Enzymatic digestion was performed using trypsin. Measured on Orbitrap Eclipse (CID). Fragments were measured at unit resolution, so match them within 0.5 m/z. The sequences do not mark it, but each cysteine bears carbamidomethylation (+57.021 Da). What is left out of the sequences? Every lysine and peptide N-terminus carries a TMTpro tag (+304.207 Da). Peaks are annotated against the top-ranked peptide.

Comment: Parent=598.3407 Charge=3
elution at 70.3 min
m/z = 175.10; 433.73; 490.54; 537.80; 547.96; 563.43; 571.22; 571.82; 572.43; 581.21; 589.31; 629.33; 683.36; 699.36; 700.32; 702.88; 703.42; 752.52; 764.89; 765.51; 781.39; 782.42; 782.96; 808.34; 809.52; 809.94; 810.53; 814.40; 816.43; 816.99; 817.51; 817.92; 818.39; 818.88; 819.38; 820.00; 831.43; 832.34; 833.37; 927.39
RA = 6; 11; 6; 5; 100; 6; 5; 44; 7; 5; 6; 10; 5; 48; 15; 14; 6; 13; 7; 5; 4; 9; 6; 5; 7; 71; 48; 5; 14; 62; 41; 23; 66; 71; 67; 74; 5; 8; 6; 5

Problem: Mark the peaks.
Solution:
175.10 → y_1 +R
699.36 → y_5
814.40 → y_6 +D
927.39 → y_7 +L
433.73 → b_2++ +KE
490.54 → b_3++ +L
547.96 → b_4++ +D
629.33 → b_5++ +Y
702.88 → b_6++ +F
752.52 → b_7++ +V
809.94 → b_8++ +D
700.32 → y_5 M+1

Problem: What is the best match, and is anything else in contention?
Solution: KELDYFVDR
Confidence: 0.99

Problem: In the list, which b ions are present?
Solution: b2, b3, b4, b5, b6, b7 and b8.